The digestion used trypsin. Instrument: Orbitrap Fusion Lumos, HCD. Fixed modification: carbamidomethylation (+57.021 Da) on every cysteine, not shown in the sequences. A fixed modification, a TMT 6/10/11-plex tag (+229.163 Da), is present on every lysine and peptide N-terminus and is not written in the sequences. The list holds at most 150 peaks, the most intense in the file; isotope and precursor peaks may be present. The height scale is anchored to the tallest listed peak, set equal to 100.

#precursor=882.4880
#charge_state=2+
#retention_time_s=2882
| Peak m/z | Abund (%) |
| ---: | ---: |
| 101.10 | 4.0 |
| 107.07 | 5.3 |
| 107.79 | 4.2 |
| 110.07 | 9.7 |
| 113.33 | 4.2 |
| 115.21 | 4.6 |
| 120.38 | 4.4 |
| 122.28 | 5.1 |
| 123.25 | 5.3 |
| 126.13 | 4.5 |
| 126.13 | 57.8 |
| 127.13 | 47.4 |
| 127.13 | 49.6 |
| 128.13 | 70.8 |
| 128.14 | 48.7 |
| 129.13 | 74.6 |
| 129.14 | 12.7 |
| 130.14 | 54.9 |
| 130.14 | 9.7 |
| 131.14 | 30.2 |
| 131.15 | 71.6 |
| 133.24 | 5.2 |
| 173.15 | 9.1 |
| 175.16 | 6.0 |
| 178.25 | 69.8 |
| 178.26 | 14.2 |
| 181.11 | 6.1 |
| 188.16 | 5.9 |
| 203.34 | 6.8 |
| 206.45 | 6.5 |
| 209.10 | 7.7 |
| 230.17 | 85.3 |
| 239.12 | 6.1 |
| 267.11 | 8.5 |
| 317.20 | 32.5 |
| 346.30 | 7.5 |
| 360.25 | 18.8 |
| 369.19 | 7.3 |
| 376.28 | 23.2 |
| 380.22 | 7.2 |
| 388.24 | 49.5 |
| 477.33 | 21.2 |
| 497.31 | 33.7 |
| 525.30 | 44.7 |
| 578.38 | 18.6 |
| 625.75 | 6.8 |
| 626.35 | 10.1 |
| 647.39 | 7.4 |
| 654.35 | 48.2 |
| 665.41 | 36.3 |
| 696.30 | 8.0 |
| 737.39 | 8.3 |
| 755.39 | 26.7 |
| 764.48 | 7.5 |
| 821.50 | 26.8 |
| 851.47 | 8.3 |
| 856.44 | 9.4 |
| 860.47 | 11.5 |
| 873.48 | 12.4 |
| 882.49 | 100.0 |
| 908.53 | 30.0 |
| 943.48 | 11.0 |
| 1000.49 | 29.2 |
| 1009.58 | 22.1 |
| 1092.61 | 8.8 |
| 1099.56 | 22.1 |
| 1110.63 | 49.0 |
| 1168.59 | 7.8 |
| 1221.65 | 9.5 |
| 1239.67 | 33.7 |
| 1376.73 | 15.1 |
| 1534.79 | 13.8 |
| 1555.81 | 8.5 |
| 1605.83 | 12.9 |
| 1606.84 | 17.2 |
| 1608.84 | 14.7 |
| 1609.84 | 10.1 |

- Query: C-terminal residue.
  Lysine, K.

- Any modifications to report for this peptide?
  No, none to report.

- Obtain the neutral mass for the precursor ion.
  Using (m/z − 1.00728) × 2, the mass is 1762.961 Da.

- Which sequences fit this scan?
  SAHETTSGVSTTK 99%

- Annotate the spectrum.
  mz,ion
882.49,prec^2+
230.17,whole tag
129.13,tag reporter
131.15,tag reporter
128.13,tag reporter
126.13,tag reporter
130.14,tag reporter
127.13,tag reporter
388.24,b2
1110.63,y9
128.14,tag reporter
654.35,b4
127.13,tag reporter
525.30,b3
665.41,y4
497.31,a3
1239.67,y10
317.20,b1
131.14,tag reporter
908.53,y7
1000.49,b8
821.50,y6
755.39,b5
376.28,y1
1009.58,y8
1099.56,b9
477.33,y2
360.25,a2
578.38,y3
1376.73,y11
129.14,tag reporter
873.48,prec-H2O^2+
943.48,b7
626.35,a4
130.14,tag reporter
110.07,H immonium
1221.65,y10-H2O
856.44,b6
1092.61,y9-H2O
267.11,internal HE
737.39,b5-H2O
1168.59,b10-H2O
209.10,internal AH
764.48,y5
647.39,y4-H2O
239.12,internal HE-CO
181.11,internal AH-CO
126.13,tag reporter

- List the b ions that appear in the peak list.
  b1, b2, b3, b4, b5, b6, b7, b8 and b9.

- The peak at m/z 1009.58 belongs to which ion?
  The ion at m/z 1009.58 is y8, corresponding to the last 8 residues (TSGVSTTK), charge 1+.

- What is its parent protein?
  Putative cell wall binding repeat 2-containing protein (Dhaf_4483, B8FWI6), residues 481 to 493.